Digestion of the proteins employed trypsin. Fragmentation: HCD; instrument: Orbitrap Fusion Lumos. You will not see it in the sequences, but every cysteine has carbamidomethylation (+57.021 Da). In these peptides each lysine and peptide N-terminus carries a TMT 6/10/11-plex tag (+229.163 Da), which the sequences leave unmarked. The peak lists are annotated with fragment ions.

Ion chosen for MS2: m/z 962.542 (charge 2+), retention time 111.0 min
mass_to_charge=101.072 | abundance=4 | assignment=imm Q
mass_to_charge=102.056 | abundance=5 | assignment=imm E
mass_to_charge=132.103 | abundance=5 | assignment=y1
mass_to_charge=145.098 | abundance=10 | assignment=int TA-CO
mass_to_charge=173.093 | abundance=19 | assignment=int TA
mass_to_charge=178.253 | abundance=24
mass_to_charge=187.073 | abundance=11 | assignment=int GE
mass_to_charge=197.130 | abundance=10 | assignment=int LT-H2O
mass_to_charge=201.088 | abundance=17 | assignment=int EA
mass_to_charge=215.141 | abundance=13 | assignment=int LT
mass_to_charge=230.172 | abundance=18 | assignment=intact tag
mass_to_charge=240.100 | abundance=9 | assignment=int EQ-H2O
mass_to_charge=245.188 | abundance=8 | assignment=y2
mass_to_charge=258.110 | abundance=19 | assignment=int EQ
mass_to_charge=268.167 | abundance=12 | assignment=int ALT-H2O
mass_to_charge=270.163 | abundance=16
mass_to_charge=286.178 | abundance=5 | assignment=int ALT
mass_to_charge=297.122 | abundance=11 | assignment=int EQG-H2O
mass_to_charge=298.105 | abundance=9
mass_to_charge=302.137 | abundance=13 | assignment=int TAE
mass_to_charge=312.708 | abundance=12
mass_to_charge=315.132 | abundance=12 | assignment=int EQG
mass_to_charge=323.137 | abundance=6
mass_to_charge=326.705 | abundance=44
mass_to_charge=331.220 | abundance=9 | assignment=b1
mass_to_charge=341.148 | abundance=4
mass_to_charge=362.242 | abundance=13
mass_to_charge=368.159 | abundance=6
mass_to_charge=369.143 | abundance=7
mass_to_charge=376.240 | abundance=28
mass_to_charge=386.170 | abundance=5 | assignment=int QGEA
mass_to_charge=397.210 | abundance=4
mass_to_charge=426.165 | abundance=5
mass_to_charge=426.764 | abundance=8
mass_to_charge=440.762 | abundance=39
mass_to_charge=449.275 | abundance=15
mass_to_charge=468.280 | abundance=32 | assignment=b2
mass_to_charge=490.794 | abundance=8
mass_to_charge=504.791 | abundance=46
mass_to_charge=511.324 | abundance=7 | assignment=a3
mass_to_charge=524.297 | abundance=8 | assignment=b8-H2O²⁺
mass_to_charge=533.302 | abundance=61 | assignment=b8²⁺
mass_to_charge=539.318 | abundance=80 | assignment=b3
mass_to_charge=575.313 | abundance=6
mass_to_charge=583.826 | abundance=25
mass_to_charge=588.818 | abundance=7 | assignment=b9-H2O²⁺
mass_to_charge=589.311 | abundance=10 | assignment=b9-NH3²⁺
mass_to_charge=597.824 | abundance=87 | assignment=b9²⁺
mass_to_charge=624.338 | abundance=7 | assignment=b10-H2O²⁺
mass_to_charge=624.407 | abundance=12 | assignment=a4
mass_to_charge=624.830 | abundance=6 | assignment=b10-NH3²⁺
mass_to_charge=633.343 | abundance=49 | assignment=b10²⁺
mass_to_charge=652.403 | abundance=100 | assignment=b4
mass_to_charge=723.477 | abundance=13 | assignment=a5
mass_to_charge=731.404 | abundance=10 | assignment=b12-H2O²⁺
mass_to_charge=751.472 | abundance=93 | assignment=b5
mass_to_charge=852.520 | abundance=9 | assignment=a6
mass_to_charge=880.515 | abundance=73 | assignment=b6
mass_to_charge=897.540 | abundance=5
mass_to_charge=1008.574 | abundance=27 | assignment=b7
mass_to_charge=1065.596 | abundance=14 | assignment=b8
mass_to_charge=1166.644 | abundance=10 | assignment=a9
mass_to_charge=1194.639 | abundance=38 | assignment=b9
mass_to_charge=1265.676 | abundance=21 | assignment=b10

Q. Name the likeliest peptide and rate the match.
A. THALVEQGEALTAELL - 99%

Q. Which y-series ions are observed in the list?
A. y1 and y2.

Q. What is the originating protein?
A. Oligopeptidase F (Dhaf_3050, B8G012), residues 471 to 486.

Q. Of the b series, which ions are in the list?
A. b1, b2, b3, b4, b5, b6, b7, b8, b9 and b10.